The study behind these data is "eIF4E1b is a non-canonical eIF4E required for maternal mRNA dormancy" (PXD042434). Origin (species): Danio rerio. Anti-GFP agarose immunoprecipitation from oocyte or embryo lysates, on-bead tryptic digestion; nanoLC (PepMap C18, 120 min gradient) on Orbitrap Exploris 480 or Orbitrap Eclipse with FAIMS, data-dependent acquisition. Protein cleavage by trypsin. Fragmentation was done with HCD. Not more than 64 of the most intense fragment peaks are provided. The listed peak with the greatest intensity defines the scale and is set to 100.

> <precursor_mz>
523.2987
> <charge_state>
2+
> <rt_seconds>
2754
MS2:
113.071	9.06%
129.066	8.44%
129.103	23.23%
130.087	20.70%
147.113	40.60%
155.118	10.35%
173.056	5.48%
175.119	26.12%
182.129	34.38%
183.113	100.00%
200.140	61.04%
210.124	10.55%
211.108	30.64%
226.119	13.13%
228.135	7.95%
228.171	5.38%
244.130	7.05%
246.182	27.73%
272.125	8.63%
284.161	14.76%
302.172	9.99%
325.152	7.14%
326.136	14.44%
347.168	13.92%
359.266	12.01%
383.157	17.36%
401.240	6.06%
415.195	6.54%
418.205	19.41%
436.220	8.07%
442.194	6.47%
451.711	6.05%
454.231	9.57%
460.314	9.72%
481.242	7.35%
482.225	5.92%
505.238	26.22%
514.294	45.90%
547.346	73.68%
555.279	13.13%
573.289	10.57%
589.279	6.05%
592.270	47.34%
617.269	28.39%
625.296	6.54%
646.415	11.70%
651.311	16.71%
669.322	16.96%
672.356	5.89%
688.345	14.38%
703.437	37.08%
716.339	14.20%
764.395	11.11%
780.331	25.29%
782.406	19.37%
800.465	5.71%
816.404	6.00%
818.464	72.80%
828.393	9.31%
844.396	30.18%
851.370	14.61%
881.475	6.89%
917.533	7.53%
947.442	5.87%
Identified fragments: 129.103 -> y1-H2O, 130.087 -> y1-NH3, 147.113 -> y1, 173.056 -> int. DG, 200.140 -> a2, 210.124 -> b2-H2O, 211.108 -> b2-NH3, 226.119 -> int. GVS-H2O, 228.135 -> b2, 228.171 -> y2-H2O, 244.130 -> int. GVS, 246.182 -> y2, 272.125 -> int. VDG, 284.161 -> int. STL-H2O, 302.172 -> int. STL, 325.152 -> b3-H2O, 326.136 -> b3-NH3, 359.266 -> y3, 383.157 -> b4-NH3, 401.240 -> int. VSTL, 460.314 -> y4, 481.242 -> b5-H2O, 482.225 -> b5-NH3, 514.294 -> p-H2O^2+, 547.346 -> y5, 646.415 -> y6, 669.322 -> b7-H2O, 703.437 -> y7, 782.406 -> b8-H2O, 818.464 -> y8, 881.475 -> b9-H2O, 917.533 -> y9
Call: QVDGVSTLVK
Conf.: 0.99
PTMs: none; Formula: C45H80N12O16; Intensity explained: 54%; Bonds covered: 9 of 9; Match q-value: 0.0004; Protein match: Unconventional myosin-Ic (myo1cb, A0A286Y9H2); Measured neutral mass: 1044.583 Da; Residues the ladder does not order: none